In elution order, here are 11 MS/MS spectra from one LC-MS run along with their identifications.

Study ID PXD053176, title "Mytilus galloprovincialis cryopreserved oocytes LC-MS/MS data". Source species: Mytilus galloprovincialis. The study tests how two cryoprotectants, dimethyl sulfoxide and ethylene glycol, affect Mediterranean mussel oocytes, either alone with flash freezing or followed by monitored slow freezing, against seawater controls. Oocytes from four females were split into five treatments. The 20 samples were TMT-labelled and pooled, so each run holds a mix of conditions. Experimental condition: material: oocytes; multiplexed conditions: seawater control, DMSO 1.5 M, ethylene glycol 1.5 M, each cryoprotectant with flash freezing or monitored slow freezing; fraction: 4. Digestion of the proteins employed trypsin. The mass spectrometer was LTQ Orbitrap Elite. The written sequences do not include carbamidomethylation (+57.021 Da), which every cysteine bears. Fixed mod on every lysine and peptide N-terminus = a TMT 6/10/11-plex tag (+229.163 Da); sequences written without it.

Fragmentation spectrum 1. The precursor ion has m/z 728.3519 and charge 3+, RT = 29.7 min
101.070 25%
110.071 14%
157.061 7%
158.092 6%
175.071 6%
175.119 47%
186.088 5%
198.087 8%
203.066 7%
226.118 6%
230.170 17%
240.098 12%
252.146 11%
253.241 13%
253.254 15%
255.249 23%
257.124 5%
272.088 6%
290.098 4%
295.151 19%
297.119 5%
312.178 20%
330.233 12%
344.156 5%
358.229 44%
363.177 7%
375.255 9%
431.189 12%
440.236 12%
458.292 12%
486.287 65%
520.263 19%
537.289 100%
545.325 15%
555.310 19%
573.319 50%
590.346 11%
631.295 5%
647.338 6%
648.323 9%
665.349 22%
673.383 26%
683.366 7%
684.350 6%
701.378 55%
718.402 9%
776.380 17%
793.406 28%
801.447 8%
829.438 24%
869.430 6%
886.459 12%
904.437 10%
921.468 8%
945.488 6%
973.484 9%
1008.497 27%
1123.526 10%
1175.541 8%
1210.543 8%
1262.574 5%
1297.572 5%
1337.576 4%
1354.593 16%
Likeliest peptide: QQSQQGSSDSQQQPQHR, confident
Chemical formula: C83[13C]4H140N31[15N]O34
Intensity explained: 83%
Protein match: Vitellogenin (MGAL_10B083961, A0A8B6F3S5)
Precursor neutral mass: 2182.034 Da
Interpreted peaks:
* 101.070 = imm. Q
* 110.071 = imm. H
* 157.061 = internal SS-H2O
* 158.092 = y1-NH3
* 175.071 = internal SS
* 175.119 = y1
* 186.088 = internal QG
* 203.066 = internal SD
* 226.118 = internal QP
* 230.170 = tag ion
* 257.124 = internal QQ
* 272.088 = internal SSD-H2O
* 290.098 = internal SSD
* 295.151 = y2-NH3
* 312.178 = y2
* 330.233 = a1
* 344.156 = internal QSQ
* 358.229 = b1
* 363.177 = internal PQH
* 440.236 = y3
* 458.292 = a2
* 486.287 = b2
* 520.263 = y4-NH3
* 537.289 = y4
* 545.325 = a3
* 555.310 = b3-H2O
* 573.319 = b3
* 648.323 = y5-NH3
* 665.349 = y5
* 673.383 = a4
* 683.366 = b4-H2O
* 684.350 = b4-NH3
* 701.378 = b4
* 776.380 = y6-NH3
* 793.406 = y6
* 801.447 = a5
* 829.438 = b5
* 869.430 = b6-NH3
* 886.459 = b6
* 904.437 = y7-NH3
* 921.468 = y7
* 973.484 = b7
* 1008.497 = y8
* 1123.526 = y9
* 1175.541 = b9
* 1262.574 = b10
* 1337.576 = y12-NH3

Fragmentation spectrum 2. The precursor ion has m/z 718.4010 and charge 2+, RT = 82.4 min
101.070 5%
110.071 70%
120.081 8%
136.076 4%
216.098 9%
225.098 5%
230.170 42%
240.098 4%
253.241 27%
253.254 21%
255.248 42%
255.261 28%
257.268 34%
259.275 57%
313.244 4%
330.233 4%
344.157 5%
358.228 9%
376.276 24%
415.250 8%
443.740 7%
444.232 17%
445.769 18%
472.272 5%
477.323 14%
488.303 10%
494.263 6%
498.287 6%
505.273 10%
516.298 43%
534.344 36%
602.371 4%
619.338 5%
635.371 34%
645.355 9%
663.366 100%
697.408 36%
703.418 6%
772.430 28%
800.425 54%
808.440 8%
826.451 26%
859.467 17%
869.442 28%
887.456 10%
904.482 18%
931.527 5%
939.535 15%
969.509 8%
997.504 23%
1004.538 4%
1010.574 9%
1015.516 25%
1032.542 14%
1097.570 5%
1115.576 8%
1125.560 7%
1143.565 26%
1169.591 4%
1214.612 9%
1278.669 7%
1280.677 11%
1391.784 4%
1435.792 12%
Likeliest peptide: TTGLTIDQTTR, fairly confident
Chemical formula: C57[13C]4H107N16[15N]O22
Intensity explained: 8%
Precursor neutral mass: 1434.787 Da
Interpreted peaks:
* 101.070 = imm. Q
* 230.170 = tag ion
* 494.263 = y9-NH3++
* 505.273 = y4
* 602.371 = b4
* 703.418 = b5
* 931.527 = b7
* 1004.538 = y9
* 1435.792 = precursor
Apparently also in the isolation window: QGTFHSQQALEYGTK (3+, m/z 718.38): y1 376.276, b2 415.250, y2 477.323, b3 516.298, y3 534.344, b4 663.366, y4 697.408, b5 800.425, y5 826.451, b6 887.456, y6 939.535, y7 1010.574, b7 1015.516, b9 1214.612

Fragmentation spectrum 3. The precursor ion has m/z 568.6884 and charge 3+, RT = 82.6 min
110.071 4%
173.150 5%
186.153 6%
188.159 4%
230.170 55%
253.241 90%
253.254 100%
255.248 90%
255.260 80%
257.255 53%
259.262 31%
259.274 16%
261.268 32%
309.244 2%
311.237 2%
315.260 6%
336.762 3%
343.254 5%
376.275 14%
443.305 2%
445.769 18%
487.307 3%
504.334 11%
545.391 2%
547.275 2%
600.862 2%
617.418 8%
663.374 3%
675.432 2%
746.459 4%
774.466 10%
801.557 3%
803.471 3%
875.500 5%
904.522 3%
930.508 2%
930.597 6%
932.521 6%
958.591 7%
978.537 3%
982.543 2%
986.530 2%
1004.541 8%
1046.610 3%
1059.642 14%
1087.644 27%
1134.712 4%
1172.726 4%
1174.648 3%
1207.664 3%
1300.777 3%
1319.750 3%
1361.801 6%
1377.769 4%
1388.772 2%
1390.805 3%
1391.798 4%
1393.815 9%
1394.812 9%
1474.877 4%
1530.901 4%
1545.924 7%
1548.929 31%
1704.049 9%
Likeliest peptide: LKEEEIQK, fairly confident
Chemical formula: C68[13C]12H137N14[15N]3O22
Intensity explained: 22%
Precursor neutral mass: 1703.043 Da
Interpreted peaks:
* 230.170 = tag ion
* 315.260 = a1
* 343.254 = b1
* 376.275 = y1
* 487.307 = y2-NH3
* 504.334 = y2
* 600.862 = b6++
* 617.418 = y3
* 746.459 = y4
* 801.557 = a3
* 875.500 = y5
* 930.597 = a4
* 958.591 = b4
* 986.530 = y6-H2O
* 1004.541 = y6
* 1059.642 = a5
* 1087.644 = b5
* 1361.801 = y7
* 1704.049 = precursor

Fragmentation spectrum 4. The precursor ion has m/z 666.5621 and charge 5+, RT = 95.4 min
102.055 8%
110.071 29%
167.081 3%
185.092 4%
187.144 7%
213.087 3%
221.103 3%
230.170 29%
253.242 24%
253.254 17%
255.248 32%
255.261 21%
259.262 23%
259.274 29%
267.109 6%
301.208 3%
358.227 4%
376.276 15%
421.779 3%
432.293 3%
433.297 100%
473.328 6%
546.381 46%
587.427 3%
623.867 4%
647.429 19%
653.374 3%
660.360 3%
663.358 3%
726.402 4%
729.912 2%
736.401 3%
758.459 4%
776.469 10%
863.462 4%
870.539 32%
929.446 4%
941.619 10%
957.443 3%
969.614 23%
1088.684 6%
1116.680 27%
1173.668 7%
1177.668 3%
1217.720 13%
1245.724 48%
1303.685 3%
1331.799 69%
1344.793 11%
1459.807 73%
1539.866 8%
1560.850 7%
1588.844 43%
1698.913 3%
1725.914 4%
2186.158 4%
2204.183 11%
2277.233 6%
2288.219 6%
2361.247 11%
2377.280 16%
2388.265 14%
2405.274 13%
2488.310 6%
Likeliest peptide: KGPEVFEVDEHPRPQTTM[+15.9949]ETLGK, confident
Chemical formula: C138[13C]12H241N34[15N]3O45S
Intensity explained: 63%
Protein match: Acetyl-CoA acyltransferase 2 (MGAL_10B023465, A0A8B6C5G7)
Precursor neutral mass: 3327.774 Da
Interpreted peaks:
* 102.055 = imm. E
* 110.071 = imm. H
* 230.170 = tag ion
* 267.109 = internal EH
* 376.276 = y1
* 433.297 = y2
* 546.381 = y3
* 587.427 = b1
* 647.429 = y4
* 660.360 = b13+++
* 758.459 = y5-H2O
* 776.469 = y5
* 863.462 = b11++
* 870.539 = b4
* 941.619 = a5
* 969.614 = b5
* 1088.684 = a6
* 1116.680 = b6
* 1217.720 = a7
* 1245.724 = b7
* 1344.793 = b8
* 1459.807 = b9
* 1539.866 = y12-CH4SO
* 1588.844 = b10
* 1725.914 = b11
* 2186.158 = b15-H2O
* 2204.183 = b15
* 2288.219 = b16-NH3
* 2388.265 = b17-H2O

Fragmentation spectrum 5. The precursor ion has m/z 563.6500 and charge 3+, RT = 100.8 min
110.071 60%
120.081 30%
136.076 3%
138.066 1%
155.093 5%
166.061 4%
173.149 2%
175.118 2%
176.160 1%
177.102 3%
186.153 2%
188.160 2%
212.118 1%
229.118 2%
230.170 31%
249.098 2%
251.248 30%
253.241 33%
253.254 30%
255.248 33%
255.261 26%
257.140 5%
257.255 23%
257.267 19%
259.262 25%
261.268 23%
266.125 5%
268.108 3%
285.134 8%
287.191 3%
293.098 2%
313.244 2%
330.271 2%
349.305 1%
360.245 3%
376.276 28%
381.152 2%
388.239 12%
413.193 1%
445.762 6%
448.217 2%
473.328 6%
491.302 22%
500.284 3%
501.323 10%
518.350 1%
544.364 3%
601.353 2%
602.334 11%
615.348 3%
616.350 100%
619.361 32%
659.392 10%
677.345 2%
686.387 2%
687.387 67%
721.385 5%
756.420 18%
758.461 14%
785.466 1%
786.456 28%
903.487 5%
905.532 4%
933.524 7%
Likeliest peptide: GTIDAVFHQDK, confident
Chemical formula: C70[13C]8H123N17[15N]2O22
Intensity explained: 63%
Protein match: EMC1 first beta-propeller domain-containing protein (MGAL_10B046302, A0A8B6EYZ0)
Precursor neutral mass: 1687.928 Da
Interpreted peaks:
* 110.071 = imm. H
* 120.081 = imm. F
* 229.118 = internal ID
* 230.170 = tag ion
* 257.140 = internal FH-CO
* 266.125 = internal HQ
* 285.134 = internal FH
* 287.191 = b1
* 360.245 = a2
* 376.276 = y1
* 381.152 = internal HQD
* 388.239 = b2
* 413.193 = internal FHQ
* 473.328 = a3
* 491.302 = y2
* 501.323 = b3
* 601.353 = y3-H2O
* 602.334 = y3-NH3
* 616.350 = b4
* 619.361 = y3
* 659.392 = a5
* 687.387 = b5
* 756.420 = y4
* 758.461 = a6
* 786.456 = b6
* 903.487 = y5
* 905.532 = a7
* 933.524 = b7

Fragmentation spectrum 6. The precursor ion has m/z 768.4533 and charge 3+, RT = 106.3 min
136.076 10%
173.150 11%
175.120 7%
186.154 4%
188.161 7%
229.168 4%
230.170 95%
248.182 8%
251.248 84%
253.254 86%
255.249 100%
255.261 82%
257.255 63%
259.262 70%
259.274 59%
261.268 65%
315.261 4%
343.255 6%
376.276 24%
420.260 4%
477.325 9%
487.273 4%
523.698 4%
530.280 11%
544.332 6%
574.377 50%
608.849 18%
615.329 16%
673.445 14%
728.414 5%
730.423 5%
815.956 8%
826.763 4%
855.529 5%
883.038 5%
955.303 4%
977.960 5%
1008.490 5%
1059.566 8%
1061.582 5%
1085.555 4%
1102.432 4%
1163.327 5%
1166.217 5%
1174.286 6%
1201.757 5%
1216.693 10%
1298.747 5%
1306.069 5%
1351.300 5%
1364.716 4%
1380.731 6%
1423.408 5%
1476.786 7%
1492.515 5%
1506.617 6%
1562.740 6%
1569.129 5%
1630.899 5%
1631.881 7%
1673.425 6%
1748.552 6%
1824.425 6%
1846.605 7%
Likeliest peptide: QGDKVTEVVTDVPTK, fairly confident
Chemical formula: C93[13C]12H178N21[15N]3O32
Intensity explained: 23%
Protein match: Copper transport protein ATOX1 (MGAL_10B009303, A0A8B6D2Y5)
Precursor neutral mass: 2302.338 Da
Interpreted peaks:
* 230.170 = tag ion
* 376.276 = y1
* 477.325 = y2
* 530.280 = b3
* 544.332 = b6++
* 574.377 = y3
* 608.849 = b7++
* 673.445 = y4
* 815.956 = b11++
* 1216.693 = b7
* 1298.747 = b8-NH3
* 1630.899 = b11

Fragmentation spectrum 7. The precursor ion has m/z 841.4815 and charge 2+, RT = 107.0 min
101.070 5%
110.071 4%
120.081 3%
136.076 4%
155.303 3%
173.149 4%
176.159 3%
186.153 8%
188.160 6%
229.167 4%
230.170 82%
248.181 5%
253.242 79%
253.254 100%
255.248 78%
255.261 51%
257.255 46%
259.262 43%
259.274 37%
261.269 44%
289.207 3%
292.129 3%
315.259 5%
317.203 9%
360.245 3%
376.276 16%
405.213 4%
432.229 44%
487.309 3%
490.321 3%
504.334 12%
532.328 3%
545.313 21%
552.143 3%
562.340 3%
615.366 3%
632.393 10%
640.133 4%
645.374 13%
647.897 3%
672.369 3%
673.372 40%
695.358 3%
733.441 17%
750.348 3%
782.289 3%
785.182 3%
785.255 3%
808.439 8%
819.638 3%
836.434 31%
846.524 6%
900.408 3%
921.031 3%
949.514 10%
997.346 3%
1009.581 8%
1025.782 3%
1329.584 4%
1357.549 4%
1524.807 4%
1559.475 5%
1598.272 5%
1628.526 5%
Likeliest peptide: SDLQYITQQK, confident
Chemical formula: C69[13C]8H126N16[15N]2O23
Intensity explained: 36%
Protein match: Elongation factor 2 (MGAL_10B026869, A0A8B6EYD8)
Precursor neutral mass: 1680.948 Da
Interpreted peaks:
* 101.070 = imm. Q
* 136.076 = imm. Y
* 230.170 = tag ion
* 289.207 = a1
* 317.203 = b1
* 376.276 = y1
* 405.213 = internal LQY
* 432.229 = b2
* 487.309 = y2-NH3
* 504.334 = y2
* 545.313 = b3
* 615.366 = y3-NH3
* 632.393 = y3
* 645.374 = a4
* 673.372 = b4
* 733.441 = y4
* 808.439 = a5
* 836.434 = b5
* 846.524 = y5
* 949.514 = b6
* 1009.581 = y6

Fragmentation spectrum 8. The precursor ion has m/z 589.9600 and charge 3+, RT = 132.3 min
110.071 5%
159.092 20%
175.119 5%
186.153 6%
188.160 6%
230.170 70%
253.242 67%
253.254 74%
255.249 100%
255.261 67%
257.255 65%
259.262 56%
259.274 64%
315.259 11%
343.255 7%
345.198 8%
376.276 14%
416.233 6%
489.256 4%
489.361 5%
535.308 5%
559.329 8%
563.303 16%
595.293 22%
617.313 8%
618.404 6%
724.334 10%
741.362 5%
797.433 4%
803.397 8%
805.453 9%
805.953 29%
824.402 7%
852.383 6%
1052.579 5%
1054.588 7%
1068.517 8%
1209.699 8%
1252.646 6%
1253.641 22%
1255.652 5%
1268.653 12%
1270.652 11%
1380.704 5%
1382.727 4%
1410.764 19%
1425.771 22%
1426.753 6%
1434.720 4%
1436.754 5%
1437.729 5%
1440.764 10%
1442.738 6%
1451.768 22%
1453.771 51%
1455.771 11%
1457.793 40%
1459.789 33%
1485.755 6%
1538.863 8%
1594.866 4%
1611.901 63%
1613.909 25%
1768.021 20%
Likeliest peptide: YSDEQLWQWQR, fairly confident
Chemical formula: C78[13C]4H115N20[15N]O23
Intensity explained: 13%
Precursor neutral mass: 1766.858 Da
Interpreted peaks:
* 159.092 = imm. W
* 175.119 = y1
* 230.170 = tag ion
* 489.256 = y3
* 595.293 = b3
* 617.313 = y4
* 724.334 = b4
* 803.397 = y5
* 824.402 = a5
* 852.383 = b5

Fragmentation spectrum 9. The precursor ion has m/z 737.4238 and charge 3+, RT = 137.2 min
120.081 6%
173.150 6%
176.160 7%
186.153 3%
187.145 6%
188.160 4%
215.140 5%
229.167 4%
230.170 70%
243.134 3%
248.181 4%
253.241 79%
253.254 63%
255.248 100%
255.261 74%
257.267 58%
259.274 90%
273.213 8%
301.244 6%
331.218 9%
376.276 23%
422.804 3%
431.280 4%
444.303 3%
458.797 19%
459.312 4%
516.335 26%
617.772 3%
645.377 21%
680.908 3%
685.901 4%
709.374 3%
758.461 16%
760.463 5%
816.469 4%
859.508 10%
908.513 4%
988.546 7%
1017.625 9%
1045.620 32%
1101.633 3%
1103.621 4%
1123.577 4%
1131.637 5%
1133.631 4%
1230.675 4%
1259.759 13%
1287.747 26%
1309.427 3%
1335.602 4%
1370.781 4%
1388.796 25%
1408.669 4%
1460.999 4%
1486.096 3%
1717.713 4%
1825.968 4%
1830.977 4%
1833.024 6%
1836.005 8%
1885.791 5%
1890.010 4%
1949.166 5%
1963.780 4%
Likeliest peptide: TLKDELETIEGM[+15.9949]K, confident
Chemical formula: C88[13C]12H171N18[15N]3O31S
Intensity explained: 33%
Protein match: Chaperonin GroEL (MGAL_10B065034, A0A8B6GSX9)
Precursor neutral mass: 2209.250 Da
Interpreted peaks:
* 230.170 = tag ion
* 331.218 = b1
* 376.276 = y1
* 444.303 = b2
* 458.797 = b4++
* 459.312 = y2-CH4SO
* 516.335 = y3-CH4SO
* 645.377 = y4-CH4SO
* 685.901 = b8-H2O++
* 709.374 = y4
* 758.461 = y5-CH4SO
* 859.508 = y6-CH4SO
* 988.546 = y7-CH4SO
* 1045.620 = b5
* 1101.633 = y8-CH4SO
* 1230.675 = y9-CH4SO
* 1259.759 = a7
* 1287.747 = b7
* 1370.781 = b8-H2O
* 1388.796 = b8

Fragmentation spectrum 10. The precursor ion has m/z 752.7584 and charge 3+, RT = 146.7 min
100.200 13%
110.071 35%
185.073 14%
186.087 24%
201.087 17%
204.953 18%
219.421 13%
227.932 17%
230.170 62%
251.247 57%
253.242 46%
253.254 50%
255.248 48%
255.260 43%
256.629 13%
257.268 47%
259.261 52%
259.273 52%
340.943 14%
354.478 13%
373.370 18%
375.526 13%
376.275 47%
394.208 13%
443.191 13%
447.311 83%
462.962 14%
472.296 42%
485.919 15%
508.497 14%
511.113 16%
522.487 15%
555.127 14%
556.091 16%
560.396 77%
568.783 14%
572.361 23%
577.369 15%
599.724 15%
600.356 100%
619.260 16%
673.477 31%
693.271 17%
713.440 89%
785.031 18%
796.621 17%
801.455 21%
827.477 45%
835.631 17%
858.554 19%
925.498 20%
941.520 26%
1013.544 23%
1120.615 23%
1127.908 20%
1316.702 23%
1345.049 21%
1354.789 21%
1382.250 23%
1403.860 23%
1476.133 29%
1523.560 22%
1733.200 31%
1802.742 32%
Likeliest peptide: LEQINNAEGEANAILAK, confident
Chemical formula: C92[13C]8H168N24[15N]2O32
Intensity explained: 35%
Precursor neutral mass: 2255.253 Da
Interpreted peaks:
* 230.170 = tag ion
* 376.275 = y1
* 447.311 = y2
* 472.296 = b2
* 560.396 = y3
* 572.361 = a3
* 600.356 = b3
* 673.477 = y4
* 713.440 = b4
* 827.477 = b5
* 858.554 = y6
* 941.520 = b6

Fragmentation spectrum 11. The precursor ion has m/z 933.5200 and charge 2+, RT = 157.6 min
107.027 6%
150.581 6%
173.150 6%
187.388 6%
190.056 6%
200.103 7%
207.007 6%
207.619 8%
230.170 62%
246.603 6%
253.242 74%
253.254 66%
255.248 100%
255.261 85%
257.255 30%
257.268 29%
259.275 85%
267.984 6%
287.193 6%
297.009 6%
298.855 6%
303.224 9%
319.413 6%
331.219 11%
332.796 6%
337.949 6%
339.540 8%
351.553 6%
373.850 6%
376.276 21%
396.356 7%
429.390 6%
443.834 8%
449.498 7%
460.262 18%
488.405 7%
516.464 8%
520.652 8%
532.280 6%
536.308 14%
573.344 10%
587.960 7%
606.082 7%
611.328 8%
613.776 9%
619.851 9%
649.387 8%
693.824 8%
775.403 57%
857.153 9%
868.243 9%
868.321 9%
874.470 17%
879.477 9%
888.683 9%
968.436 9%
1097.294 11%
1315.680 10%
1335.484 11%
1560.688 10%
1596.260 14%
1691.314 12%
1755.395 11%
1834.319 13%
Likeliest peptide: TELSDVLTEICK, confident
Chemical formula: C75[13C]8H142N16[15N]2O27S
Intensity explained: 22%
Protein match: Mitochondrial import inner membrane translocase subunit TIM44 (MGAL_10B046985, A0A8B6H3K7)
Precursor neutral mass: 1865.025 Da
Interpreted peaks:
* 230.170 = tag ion
* 303.224 = a1
* 331.219 = b1
* 376.276 = y1
* 460.262 = b2
* 536.308 = y2
* 573.344 = b3
* 649.387 = y3
* 775.403 = b5
* 874.470 = b6
* 879.477 = y5